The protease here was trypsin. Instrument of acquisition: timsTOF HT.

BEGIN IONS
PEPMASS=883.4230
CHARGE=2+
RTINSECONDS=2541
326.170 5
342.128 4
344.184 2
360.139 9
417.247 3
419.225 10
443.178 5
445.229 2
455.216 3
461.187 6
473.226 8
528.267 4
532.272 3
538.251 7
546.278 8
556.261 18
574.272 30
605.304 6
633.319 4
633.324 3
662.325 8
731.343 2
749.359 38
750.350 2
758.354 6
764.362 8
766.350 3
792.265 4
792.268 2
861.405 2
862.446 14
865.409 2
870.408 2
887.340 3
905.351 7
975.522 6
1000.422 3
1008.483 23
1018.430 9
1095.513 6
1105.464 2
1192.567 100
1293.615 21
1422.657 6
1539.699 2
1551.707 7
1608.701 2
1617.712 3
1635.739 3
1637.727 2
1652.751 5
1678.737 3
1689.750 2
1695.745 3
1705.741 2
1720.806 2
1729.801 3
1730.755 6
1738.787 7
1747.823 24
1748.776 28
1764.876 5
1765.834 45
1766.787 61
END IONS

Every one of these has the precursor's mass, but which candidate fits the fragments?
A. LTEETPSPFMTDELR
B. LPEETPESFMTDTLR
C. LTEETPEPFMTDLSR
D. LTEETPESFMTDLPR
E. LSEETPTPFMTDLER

Answer: A, LTEETPSPFMTDELR.

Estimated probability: 99%
Annotation: 417.247 = y(3); 532.272 = y(4); 633.319 = y(5); 764.362 = y(6); 1008.483 = y(8); 1095.513 = y(9); 1192.567 = y(10); 1293.615 = y(11); 1422.657 = y(12); 1551.707 = y(13); 1652.751 = y(14); 344.184 = b(3); 473.226 = b(4); 574.272 = b(5); 758.354 = b(7); 326.170 = b(3)-H2O; 455.216 = b(4)-H2O; 556.261 = b(5)-H2O; 445.229 = a(4); 546.278 = a(5); 1765.834 = precursor; 342.128 = internal-TEE-H2O; 360.139 = internal-TEE; 461.187 = internal-TEET